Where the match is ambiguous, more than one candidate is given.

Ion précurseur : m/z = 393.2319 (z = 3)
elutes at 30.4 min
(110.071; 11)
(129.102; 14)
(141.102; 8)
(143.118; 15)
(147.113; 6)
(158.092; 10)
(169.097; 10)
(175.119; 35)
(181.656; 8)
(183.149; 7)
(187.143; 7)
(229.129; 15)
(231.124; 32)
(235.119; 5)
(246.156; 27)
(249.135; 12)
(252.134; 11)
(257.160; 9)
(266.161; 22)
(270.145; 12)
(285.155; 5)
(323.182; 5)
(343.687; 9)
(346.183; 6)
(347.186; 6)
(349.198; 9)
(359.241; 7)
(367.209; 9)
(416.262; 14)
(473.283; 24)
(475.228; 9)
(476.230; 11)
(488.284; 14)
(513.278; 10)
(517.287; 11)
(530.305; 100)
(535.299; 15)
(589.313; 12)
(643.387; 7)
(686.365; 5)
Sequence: KHPATIGGGIAR - 99%
Modifications: none | Molecular formula: C51H88N18O14 | Mass error: +1.0 ppm | Explained intensity: 67% | Bonds covered: 8 of 11 | Protein's organism: Mycobacterium tuberculosis | Measured neutral mass: 1176.674 Da | Stretches of unproven order: K1-H2, P3-T5
Explained peaks: 110.07 imm H, 141.10 internal PA-CO, 158.09 y1-NH3, 169.10 internal PA, 175.12 y1, 229.13 y2-NH3, 235.12 internal HP, 246.16 y2, 249.14 b2-NH3, 252.13 internal PAT-H2O, 266.16 b2, 270.15 internal PAT, 285.16 internal IGGG, 346.18 b3-NH3, 359.24 y3, 416.26 y4, 473.28 y5, 513.28 y6-NH3, 517.29 b5-H2O, 530.31 y6, 535.30 b5, 643.39 y7

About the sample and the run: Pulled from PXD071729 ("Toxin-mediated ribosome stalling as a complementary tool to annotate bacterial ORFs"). Origin (species): Mycobacterium tuberculosis H37Rv. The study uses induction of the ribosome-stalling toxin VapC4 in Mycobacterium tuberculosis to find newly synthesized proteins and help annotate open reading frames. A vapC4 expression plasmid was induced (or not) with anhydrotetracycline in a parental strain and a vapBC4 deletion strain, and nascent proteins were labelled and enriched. The protease here was trypsin. Instrument used: Orbitrap Eclipse.